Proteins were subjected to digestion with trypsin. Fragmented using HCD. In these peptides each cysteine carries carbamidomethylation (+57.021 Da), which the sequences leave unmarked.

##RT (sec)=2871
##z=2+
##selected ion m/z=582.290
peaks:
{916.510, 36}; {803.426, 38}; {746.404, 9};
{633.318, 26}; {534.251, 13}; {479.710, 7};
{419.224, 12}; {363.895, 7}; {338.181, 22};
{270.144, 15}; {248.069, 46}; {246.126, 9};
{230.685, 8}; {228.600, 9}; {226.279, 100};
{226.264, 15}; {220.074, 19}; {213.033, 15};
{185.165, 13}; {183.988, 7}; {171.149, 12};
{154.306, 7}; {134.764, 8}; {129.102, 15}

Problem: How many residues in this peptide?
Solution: Peptide length = 11 residues.

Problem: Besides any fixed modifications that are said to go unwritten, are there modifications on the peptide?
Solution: The answer is no.

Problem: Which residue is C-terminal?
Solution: K = lysine.

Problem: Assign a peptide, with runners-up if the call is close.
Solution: SCLGIVDNTGK
Estimated confidence: 99%

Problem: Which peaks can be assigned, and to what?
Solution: 129.102 y1-H2O | 220.074 a2 | 248.069 b2 | 419.224 y4 | 534.251 y5 | 633.318 y6 | 746.404 y7 | 803.426 y8 | 916.510 y9

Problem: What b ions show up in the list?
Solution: b2.